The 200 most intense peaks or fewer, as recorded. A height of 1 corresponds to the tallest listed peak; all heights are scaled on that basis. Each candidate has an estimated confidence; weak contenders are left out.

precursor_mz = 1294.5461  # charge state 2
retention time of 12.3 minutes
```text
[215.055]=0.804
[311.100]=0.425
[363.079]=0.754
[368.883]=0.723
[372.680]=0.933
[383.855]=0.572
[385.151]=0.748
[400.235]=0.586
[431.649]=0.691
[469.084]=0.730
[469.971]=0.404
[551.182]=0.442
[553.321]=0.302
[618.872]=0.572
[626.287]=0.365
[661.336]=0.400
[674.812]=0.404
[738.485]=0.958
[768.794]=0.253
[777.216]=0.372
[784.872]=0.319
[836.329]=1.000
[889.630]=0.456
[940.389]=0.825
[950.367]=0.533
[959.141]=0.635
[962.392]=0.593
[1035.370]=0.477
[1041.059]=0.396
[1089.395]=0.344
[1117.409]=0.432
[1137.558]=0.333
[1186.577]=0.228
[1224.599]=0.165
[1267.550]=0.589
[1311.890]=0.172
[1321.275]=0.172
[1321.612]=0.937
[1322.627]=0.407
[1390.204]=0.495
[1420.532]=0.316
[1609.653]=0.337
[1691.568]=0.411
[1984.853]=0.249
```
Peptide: GGGGNSSSSGSGSGSGSPSTGSSGSSSSPGAR
ID confidence: weak
Precursor neutral mass: 2587.078 Da
Explained peaks: y4+ 400.235, y7+ 661.336, y15+ 1321.612, b21+ 1609.653, y24+ 1984.853

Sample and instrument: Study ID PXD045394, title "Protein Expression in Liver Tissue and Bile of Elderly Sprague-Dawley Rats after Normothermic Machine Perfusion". Taxonomy: Rattus norvegicus. The protease here was trypsin. Mass spectrometer: impact II.